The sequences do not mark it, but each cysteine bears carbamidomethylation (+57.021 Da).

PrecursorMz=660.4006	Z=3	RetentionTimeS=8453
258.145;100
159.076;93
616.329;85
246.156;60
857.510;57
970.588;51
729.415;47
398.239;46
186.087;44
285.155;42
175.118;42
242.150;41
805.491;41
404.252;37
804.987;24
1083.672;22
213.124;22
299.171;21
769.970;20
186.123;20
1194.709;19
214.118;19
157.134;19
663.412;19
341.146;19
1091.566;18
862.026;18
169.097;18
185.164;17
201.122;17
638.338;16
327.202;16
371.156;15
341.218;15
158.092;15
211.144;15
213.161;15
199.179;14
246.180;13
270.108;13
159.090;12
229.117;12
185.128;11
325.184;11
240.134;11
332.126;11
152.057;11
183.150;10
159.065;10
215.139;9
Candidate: TGVLANVLQLLKLPDGTVK, probability 99%
PTMs: none; Chemical formula: C90H159N23O26; Monoisotopic mass: 1978.1827 Da; Share of listed intensity explained: 75%; Cleavages seen: 10 of 18; From protein: Lon protease (lon, Q5LQ83); Organism: Ruegeria pomeroyi; Residues the ladder does not order: T1-G2, A5-Q9, P14-D15, G16-T17, V18-K19
Fragment matches: {"y2": 246.180, "y4": 404.252, "y6": 616.329, "y7": 729.415, "y8": 857.510, "y9": 970.588, "y10": 1083.672, "y15^2": 804.987, "b2": 159.076, "b3": 258.145, "y11-NH3": 1194.709, "b3-H2O": 240.134, "int LA-CO": 157.134, "int AN-CO": 158.092, "int LP-CO": 183.150, "int LA": 185.128, "int VL-CO": 185.164, "int AN": 186.087, "int NV-CO": 186.123, "int TV": 201.122, "int LP": 211.144, "int VL": 213.161, "int NV": 214.118, "int LQ": 242.150, "int PDG": 270.108, "int ANV": 285.155, "int LAN": 299.171, "int NVL": 327.202, "int VLQ": 341.218, "int PDGT": 371.156, "int VLAN": 398.239, "y15^2 isotope": 805.491}

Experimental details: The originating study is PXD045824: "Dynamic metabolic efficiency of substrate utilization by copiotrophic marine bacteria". Species listed for the study: Alteromonas macleodii and Ruegeria pomeroyi DSS-3. Sample details: strain: DSS-3; material: cells; medium: acetate. The peptides come from proteins digested with trypsin. The instrument in this experiment was Orbitrap Fusion.